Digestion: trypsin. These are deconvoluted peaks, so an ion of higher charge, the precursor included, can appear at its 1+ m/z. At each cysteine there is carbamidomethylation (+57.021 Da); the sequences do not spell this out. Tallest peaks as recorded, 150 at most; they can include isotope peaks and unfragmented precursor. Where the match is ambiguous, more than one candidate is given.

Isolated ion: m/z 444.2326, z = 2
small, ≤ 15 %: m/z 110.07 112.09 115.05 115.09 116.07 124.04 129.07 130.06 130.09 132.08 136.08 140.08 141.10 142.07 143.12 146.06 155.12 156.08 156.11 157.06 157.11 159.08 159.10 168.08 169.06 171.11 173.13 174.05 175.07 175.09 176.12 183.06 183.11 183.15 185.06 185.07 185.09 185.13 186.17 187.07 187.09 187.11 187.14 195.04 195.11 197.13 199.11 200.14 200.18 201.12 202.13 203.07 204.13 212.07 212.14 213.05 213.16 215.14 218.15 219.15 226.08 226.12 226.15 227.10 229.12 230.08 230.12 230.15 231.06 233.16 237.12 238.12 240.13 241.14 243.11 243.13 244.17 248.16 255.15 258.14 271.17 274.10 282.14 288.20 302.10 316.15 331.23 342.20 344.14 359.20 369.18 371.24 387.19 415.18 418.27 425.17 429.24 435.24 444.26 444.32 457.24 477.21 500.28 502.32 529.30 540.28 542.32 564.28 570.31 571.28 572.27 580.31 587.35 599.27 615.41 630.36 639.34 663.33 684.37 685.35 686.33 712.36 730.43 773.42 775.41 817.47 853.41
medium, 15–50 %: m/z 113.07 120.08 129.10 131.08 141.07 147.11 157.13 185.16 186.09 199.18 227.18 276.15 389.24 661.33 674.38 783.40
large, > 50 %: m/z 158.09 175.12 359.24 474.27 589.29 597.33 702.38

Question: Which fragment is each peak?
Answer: 175.12 (y1) | 288.20 (y2) | 359.24 (y3) | 474.27 (y4) | 589.29 (y5) | 702.38 (y6) | 186.09 (b2) | 157.11 (y1-H2O) | 457.24 (y4-NH3) | 571.28 (y5-H2O) | 572.27 (y5-NH3) | 684.37 (y6-H2O) | 685.35 (y6-NH3) | 168.08 (b2-H2O) | 169.06 (b2-NH3) | 282.14 (b3-NH3) | 158.09 (a2) | 271.17 (a3) | 302.10 (DDA internal) | 344.14 (IDD internal) | 415.18 (AIDD internal) | 112.09 (Imm-R-NH3) | 159.10 (a2 13C) | 176.12 (y1 13C) | 187.09 (b2 13C)

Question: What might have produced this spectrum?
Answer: NAIDDAIR, 99%

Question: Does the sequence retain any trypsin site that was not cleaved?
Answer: No.

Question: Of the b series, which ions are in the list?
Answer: b2.

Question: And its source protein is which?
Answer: Signal peptidase complex subunit 2 (LOC118273204, A0A2H1V606, Spodoptera frugiperda), residues 20 to 27 (shared; other genes: 1).